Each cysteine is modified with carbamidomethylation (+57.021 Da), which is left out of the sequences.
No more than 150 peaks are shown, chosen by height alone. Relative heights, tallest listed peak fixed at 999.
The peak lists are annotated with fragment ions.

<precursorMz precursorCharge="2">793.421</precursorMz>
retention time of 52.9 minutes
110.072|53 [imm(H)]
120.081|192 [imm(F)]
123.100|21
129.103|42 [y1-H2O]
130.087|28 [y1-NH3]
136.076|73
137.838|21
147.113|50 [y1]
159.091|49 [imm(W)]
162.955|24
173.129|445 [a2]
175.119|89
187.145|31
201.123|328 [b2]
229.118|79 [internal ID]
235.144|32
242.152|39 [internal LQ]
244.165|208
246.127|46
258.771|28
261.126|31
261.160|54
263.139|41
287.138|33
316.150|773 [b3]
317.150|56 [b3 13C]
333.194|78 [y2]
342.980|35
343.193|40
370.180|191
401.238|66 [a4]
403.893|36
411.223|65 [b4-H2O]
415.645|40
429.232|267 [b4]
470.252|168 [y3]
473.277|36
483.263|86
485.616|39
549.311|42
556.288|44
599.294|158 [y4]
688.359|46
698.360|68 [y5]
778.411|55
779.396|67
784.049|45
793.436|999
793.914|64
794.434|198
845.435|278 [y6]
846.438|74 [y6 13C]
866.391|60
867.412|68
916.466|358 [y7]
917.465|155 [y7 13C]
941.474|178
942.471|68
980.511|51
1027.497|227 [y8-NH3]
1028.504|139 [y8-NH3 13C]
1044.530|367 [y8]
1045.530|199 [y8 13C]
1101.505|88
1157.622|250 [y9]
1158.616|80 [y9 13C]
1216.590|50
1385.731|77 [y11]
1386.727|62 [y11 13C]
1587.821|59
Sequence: SIDLLQAFVEHWK (0.99)
Formula: C75H112N18O20
Explained intensity: 61%
Backbone bonds with an ion: 11 of 12
Source protein: FHF complex subunit HOOK-interacting protein 2B (FHIP2B, Q86V87)
Taxon: Homo sapiens
Neutral mass: 1584.827 Da
Stretches of unproven order: S1-I2

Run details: The biological material was derived from Homo sapiens. Conditions of this sample: run type: fraction series; strain: MHCC97H; material: cells; health: hepatocellular carcinoma; method: Q Exactive, data-dependent LC-MS/MS; fraction: fraction 19. Precursors were fragmented using HCD.